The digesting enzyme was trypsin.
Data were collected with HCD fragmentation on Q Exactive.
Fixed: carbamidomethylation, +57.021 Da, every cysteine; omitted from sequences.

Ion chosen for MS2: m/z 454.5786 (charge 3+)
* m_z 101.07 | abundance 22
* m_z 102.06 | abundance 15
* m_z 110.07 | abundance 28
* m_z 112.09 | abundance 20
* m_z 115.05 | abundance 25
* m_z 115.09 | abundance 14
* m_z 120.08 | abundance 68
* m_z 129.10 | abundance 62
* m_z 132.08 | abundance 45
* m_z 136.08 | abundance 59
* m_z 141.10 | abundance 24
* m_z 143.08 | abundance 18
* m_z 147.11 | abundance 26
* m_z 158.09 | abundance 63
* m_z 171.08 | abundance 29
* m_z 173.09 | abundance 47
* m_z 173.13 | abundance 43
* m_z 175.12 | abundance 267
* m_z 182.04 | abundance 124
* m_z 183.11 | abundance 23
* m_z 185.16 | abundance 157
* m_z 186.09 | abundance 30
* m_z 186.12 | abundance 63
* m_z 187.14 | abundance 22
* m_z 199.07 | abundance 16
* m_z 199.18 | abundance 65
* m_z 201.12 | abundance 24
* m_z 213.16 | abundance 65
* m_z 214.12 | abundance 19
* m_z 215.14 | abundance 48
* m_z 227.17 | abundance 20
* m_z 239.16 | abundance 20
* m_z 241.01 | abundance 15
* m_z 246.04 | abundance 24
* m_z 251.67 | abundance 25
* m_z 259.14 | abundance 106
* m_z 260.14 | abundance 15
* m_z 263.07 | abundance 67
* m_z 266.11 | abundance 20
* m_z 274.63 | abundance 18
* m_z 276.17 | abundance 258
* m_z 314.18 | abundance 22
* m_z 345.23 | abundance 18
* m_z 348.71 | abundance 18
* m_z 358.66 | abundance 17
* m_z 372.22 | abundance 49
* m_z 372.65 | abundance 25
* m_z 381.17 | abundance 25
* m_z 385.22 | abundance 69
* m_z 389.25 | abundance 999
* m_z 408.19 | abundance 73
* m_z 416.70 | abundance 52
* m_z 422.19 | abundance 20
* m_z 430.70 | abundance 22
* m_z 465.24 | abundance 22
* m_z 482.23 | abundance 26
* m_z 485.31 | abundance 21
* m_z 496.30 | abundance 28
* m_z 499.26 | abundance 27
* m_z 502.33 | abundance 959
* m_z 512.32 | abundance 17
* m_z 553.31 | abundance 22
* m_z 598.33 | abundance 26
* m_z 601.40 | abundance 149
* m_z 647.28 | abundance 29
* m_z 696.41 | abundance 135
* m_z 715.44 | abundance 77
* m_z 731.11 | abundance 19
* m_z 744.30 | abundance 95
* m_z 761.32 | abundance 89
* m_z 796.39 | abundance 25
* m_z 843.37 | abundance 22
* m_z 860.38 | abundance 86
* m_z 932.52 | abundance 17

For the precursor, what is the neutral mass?
The expression (m/z − 1.00728) × 3 evaluates to 1360.714 Da.

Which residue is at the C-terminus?
R (arginine).

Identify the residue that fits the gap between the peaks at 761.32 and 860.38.
The step is 99.06; valine (V) has residue mass 99.07 and matches it.

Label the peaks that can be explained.
175.12: y1 +R, 276.17: y2 +T, 389.25: y3 +I, 502.33: y4 +L, 251.67: y4++, 601.40: y5 +V, 715.44: y6 +N, 263.07: b2 +DM(ox), 647.28: b5 +K(gg)AA, 761.32: b6 +N, 860.38: b7 +V, 430.70: b7++, 158.09: y1-NH3, 259.14: y2-NH3, 372.22: y3-NH3, 186.12: y3-H2O++, 485.31: y4-NH3, 199.07: b2-CH4SO, 744.30: b6-NH3, 372.65: b6-NH3++, 796.39: b7-CH4SO, 843.37: b7-NH3, 422.19: b7-NH3++, 115.09: int(AA-CO), 143.08: int(AA), 185.16: int(VL-CO), 186.09: int(AN), 187.14: int(IT-CO), 199.18: int(LI-CO), 213.16: int(VL), 214.12: int(NV), 215.14: int(IT), 227.17: int(LI), 314.18: int(K(gg)A), 385.22: int(K(gg)AA), 499.26: int(K(gg)AAN), 112.09: imm. R-NH3

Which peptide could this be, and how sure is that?
DM(ox)K(gg)AANVLITR (99%)